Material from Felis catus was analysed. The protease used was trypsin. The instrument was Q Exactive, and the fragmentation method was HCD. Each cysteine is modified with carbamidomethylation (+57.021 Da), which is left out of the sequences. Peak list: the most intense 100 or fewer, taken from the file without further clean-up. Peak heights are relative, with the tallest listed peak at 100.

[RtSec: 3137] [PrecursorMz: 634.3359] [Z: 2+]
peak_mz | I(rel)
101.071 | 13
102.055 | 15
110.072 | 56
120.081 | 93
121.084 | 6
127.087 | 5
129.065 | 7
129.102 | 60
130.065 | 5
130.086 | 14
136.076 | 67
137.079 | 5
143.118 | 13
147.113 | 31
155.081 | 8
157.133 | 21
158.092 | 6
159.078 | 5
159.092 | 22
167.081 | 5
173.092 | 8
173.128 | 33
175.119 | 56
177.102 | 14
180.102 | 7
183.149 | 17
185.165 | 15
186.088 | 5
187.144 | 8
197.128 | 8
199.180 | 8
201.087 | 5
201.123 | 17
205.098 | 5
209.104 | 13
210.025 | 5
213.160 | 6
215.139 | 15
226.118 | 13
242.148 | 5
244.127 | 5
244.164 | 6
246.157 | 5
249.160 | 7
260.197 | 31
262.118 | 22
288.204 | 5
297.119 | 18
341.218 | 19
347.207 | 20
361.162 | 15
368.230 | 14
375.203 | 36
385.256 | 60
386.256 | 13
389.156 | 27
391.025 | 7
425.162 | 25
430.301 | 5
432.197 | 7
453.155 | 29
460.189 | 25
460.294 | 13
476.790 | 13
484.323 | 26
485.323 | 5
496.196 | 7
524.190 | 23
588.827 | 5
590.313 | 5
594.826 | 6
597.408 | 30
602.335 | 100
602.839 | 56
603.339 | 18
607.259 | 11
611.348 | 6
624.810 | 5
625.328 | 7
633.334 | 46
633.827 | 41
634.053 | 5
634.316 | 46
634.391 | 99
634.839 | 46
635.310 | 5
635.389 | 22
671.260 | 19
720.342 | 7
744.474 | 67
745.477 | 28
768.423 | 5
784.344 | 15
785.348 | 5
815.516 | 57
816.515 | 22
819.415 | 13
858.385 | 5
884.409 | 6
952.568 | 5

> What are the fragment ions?
ion	m/z
imm(Q)	101.071
imm(H)	110.072
imm(F)	120.081
imm(F) iso1	121.084
y1-NH3	158.092
y1	175.119
y2	288.204
y3-NH3	368.230
y3	385.256
y3 iso1	386.256
b4-CH4SO	389.156
a4	425.162
b4	453.155
y8++	476.790
y4	484.323
y4 iso1	485.323
a5	496.196
b5	524.190
y5	597.408
precursor-CH4SO++	602.335
precursor-CH4SO++ iso1	602.839
precursor-CH4SO++ iso2	603.339
b6-CH4SO	607.259
precursor-H2O++	625.328
b6	671.260
b7-CH4SO	720.342
y6	744.474
y6 iso1	745.477
b7	784.344
b7 iso1	785.348
y7	815.516
y7 iso1	816.515
b8-CH4SO	819.415
y8	952.568

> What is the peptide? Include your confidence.
[Gln->pyro-Glu]-QGM[Oxidation]HAFIVPIR
P(correct): 99%

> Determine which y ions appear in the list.
y1, y2, y3, y4, y5, y6, y7 and y8.

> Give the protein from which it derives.
Acyl-coenzyme A oxidase (ACOX2, A0ABI7YSE2), residues 215 to 225.